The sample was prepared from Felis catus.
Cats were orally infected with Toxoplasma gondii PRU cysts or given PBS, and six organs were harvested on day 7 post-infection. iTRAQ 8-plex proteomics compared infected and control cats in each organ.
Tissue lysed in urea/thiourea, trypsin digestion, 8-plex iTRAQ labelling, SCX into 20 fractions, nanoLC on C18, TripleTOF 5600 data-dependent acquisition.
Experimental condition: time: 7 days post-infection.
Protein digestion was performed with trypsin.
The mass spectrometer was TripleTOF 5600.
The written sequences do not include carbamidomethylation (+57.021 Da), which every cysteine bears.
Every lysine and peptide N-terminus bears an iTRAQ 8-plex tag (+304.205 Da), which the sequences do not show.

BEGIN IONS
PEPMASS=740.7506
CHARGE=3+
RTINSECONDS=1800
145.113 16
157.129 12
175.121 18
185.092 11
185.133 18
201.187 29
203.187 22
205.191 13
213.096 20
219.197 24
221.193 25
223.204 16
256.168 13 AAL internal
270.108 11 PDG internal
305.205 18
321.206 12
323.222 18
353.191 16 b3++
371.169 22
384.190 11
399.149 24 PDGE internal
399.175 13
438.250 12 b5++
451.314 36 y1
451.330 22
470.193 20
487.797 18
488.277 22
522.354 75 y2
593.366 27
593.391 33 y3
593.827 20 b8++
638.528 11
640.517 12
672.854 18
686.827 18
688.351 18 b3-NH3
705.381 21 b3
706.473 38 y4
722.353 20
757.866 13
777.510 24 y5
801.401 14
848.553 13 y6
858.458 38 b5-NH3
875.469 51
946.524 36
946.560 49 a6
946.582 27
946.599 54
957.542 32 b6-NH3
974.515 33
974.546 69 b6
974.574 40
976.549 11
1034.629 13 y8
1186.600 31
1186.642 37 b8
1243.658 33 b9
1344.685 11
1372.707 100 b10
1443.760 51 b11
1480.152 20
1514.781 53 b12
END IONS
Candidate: ERDLGVPDGEAALAAK, probability 98%
Calculated monoisotopic mass: 2219.2371 Da
Mass error: -3.2 ppm
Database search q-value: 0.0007
Protein match: KN motif and ankyrin repeat domain-containing protein 2 (KANK2, A0ABI7YVR2)
Neutral mass: 2219.230 Da